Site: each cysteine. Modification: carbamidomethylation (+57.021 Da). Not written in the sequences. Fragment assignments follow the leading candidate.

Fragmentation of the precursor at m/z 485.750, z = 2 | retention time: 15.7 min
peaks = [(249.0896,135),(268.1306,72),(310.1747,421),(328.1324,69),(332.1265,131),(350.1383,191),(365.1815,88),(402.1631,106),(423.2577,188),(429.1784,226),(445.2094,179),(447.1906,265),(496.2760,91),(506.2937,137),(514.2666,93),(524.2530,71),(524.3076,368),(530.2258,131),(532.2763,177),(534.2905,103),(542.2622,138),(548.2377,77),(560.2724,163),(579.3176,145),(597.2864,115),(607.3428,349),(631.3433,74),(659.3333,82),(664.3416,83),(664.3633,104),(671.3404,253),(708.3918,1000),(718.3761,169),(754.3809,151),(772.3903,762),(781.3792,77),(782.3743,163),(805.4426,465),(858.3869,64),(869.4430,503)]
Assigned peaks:
| m/z | ion |
|---|---|
| 310.1747 | y2 |
| 423.2577 | y3 |
| 524.3076 | y4 |
| 671.3404 | y5 |
| 772.3903 | y6 |
| 869.4430 | y7 |
| 447.1906 | b4 |
| 548.2377 | b5 |
| 506.2937 | y4-H2O |
| 607.3428 | y5-CH4SO |
| 708.3918 | y6-CH4SO |
| 754.3809 | y6-H2O |
| 805.4426 | y7-CH4SO |
| 429.1784 | b4-H2O |
| 530.2258 | b5-H2O |
| 249.0896 | internal TM(ox) |
| 332.1265 | internal TM(ox)T-H2O |
| 350.1383 | internal TM(ox)T |
| 560.2724 | internal PTM(ox)TL |
First choice: TPTM(ox)TLYK [high]
Mods: oxidation on M4 | Calculated monoisotopic mass: 969.4841 Da | Share of listed intensity explained: 72% | Cleavages seen: 6 of 7 | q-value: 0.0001 | Protein match: Vitellogenin (LOC115192166, A0A674F735) | Observed mass: 969.485 Da

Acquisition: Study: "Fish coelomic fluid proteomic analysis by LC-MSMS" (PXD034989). Cleavage enzyme: trypsin. Spectrometer: timsTOF Pro.